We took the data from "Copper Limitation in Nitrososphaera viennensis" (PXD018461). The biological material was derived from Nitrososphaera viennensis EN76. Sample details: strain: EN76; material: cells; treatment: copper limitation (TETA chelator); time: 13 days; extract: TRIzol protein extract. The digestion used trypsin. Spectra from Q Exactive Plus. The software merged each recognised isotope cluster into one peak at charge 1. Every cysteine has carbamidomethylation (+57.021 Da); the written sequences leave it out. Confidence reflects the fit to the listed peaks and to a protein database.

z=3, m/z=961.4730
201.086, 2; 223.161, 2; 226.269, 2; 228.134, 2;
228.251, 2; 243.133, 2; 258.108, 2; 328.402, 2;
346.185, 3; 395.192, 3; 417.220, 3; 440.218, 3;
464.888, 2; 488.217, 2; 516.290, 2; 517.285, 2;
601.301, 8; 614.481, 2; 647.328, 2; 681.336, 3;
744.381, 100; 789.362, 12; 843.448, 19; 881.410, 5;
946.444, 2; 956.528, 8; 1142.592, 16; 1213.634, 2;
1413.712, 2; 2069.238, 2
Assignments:
mz,ion
346.19,y3 +GNR
417.22,y4 +A
516.29,y5 +V
647.33,y6 +M
744.38,y7 +P
843.45,y8 +V
956.53,y9 +L
1142.59,y11 +GE
1213.63,y12 +A
1413.71,y14 +AE
228.13,b3 +GGI
488.22,b5 +EM
601.30,b6 +L
789.36,b8 +GM
201.09,internal AE
243.13,internal IE
258.11,internal EAG
Best hit: GGIEMLGMPVMGGPAAAEAGELVPMVAGNR, 0.90
Calculated monoisotopic mass: 2881.3959 Da | Precursor error: +0.5 ppm | Cleavages seen: 14 of 29 | Protein: Putative 2-hydroxy-3-oxopropionate reductase (garR, A0A060HIX3) | Position in protein: 123-152 | Observed mass: 2881.397 Da